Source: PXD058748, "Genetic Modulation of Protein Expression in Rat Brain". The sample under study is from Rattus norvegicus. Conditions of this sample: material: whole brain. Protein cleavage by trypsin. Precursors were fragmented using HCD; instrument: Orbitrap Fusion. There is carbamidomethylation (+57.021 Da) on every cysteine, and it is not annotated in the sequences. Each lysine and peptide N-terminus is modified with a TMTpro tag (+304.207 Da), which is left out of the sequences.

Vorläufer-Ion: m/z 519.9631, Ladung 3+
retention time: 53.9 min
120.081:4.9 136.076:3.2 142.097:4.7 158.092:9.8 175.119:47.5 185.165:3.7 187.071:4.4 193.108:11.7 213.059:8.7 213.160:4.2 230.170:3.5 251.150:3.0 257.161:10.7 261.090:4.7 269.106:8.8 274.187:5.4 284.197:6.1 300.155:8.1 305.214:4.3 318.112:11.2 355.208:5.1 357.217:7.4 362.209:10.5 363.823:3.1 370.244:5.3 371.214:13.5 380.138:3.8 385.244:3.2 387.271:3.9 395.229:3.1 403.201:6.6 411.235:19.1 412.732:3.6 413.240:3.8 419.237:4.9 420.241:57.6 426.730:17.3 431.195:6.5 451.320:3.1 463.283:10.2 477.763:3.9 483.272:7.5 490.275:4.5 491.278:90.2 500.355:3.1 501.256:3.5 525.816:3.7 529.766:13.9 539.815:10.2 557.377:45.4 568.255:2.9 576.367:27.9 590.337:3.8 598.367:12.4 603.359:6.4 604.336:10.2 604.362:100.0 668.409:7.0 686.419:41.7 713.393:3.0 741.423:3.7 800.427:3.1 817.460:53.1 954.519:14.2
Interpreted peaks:
175.12: y1 +R
274.19: y2 +V
387.27: y3 +I
500.36: y4 +L
557.38: y5 +G
686.42: y6 +E
817.46: y7 +M
954.52: y8 +H
477.76: y8^2+
420.24: b1 +D
491.28: b2 +A
604.36: b3 +L
741.42: b4 +H
371.21: b4^2+
501.26: b6^2+ +ME
529.77: b7^2+ +G
158.09: y1-NH3
257.16: y2-NH3
370.24: y3-NH3
668.41: y6-H2O
800.43: y7-NH3
362.21: b4-H2O^2+
463.28: a2
576.37: a3
185.17: internal IV-CO
187.07: internal EG
213.16: internal IV
251.15: internal LH
261.09: internal ME
269.11: internal HM
284.20: internal GLI
300.16: internal EGL
318.11: internal MEG
413.24: internal EGLI
431.20: internal MEGL
305.21: tag ion
Potential peptides:
1) DALHMEGLIVR (prob. 0.99)
Formula: C62[13C]7H117N17[15N]2O19S
Theoretical neutral mass: 1556.8669 Da
Explained intensity: 78%
Protein: Protein fem-1 homolog B (Fem1b, P0C6P7)
Taxon: Rattus norvegicus
Precursor neutral mass: 1556.867 Da
Residues whose order the peaks leave open: none